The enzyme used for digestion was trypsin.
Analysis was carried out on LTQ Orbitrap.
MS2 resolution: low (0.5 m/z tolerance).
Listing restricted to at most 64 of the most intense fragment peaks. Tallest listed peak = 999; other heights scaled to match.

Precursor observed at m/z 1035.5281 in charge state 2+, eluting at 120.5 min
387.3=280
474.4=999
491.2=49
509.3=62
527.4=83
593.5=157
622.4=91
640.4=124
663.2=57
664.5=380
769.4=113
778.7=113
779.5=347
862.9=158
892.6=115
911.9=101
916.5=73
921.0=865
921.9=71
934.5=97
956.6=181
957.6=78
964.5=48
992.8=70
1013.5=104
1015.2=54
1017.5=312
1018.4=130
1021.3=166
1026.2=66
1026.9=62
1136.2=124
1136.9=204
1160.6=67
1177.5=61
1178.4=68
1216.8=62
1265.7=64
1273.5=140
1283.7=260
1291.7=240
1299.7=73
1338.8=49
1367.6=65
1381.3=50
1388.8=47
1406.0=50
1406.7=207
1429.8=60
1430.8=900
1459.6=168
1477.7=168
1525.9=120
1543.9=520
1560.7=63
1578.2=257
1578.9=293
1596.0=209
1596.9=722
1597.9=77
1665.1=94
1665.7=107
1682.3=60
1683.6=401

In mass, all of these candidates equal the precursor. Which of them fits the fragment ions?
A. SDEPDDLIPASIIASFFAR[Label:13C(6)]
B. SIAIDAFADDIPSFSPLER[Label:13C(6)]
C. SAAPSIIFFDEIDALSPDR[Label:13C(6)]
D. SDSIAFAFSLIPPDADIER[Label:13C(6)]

Choice C, SAAPSIIFFDEIDALSPDR[Label:13C(6)].

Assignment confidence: 99%
Assignments: y12 at 1430.8, y16++ at 921.0, y13 at 1543.9, y6 at 664.5, y7 at 779.5, y11 at 1283.7, b12 at 1291.7, b13 at 1406.7, y17++ at 956.6, b14 at 1477.7, y5 at 593.5, b7 at 640.4, y13-H2O at 1525.9, y8 at 892.6, b8-H2O at 769.4, b9 at 934.5, b7-H2O at 622.4, b6 at 527.4, b9-H2O at 916.5, b11-H2O at 1160.6, y11-H2O at 1265.7, b6-H2O at 509.3, b13-H2O at 1388.8